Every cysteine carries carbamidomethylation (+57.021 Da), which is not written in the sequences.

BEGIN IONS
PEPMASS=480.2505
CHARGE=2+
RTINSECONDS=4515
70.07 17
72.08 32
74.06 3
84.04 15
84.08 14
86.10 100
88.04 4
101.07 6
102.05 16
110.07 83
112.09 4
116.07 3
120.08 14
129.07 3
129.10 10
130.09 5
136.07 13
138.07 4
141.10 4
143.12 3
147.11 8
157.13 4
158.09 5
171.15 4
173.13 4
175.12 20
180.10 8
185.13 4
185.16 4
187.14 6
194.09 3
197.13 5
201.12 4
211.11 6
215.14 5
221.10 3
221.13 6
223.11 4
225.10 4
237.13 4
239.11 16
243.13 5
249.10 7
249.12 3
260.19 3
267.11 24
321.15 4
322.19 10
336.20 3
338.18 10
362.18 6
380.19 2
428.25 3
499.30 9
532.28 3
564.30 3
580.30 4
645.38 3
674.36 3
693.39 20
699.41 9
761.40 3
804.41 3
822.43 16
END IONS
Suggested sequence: HELISTLM(ox) - 0.75; another sequence or form - 0.25
Peak assignments: 693.39 is y6; 822.43 is y7; 267.11 is b2; 380.19 is b3; 580.30 is b5; 215.14 is y2-CH4SO; 804.41 is y7-H2O; 249.10 is b2-H2O; 362.18 is b3-H2O; 239.11 is a2; 173.13 is IS-CO internal; 201.12 is IS internal; 243.13 is EL internal; 74.06 is imm. T; 84.04 is imm. E-H2O; 86.10 is imm. L/I; 102.05 is imm. E; 110.07 is imm. H

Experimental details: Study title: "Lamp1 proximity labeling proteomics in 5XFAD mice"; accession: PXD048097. The material is from Mus musculus. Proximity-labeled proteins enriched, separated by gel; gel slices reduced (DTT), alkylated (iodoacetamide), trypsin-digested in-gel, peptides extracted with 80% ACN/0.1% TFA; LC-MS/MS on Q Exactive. Sample conditions: treatment: proximity labeling with Lamp1 bait. Protease used: trypsin. Recorded with HCD fragmentation (instrument: Q Exactive).